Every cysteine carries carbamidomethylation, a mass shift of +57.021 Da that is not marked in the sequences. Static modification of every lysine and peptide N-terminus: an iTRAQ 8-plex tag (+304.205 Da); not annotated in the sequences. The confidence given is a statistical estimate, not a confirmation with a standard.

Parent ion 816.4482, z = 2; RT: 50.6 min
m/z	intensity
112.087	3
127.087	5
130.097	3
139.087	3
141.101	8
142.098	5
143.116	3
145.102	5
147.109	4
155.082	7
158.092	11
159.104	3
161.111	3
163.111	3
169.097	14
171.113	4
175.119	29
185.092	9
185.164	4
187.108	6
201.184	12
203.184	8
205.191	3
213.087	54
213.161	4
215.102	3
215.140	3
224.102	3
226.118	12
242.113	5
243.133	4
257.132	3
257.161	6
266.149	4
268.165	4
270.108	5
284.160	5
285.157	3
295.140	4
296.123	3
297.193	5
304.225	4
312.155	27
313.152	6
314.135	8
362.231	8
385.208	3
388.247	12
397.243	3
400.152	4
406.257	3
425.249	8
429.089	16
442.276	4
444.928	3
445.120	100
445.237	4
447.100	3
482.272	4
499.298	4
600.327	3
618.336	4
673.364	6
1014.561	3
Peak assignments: imm R-NH3 = 112.09; y1-NH3 = 158.09; y1 = 175.12; y2-NH3 = 257.16; y6-NH3++ = 285.16; b1 = 406.26; y4-NH3 = 425.25; y4 = 442.28; y5-NH3 = 482.27; y5 = 499.30; b3-H2O = 600.33; b3 = 618.34; y7 = 673.36; y10 = 1014.56
Proposed sequence: TPDVLESSGPAVR [confident, 99%]
Molecular formula: C63[13C]7H118N19[15N]O24; Calculated mass: 1630.8833 Da; Precursor error: -0.9 ppm; Matched intensity: 17%; Cleavages seen: 6 of 12; Protein match: Ribosomal protein S6 kinase (Rps6ka4, D3ZSB7); Location: 687-699; Measured neutral mass: 1630.882 Da; Order not fixed by the main ion series: P2-D3, V4-E6, P10-V12

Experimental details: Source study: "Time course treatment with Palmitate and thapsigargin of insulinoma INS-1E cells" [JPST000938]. The sample was obtained from Rattus rattus. Conditions of this sample: material: INS-1E insulinoma cells; strain: INS-1E. Digestion: trypsin. MS2 spectra: HCD, acquired on LTQ Orbitrap Velos.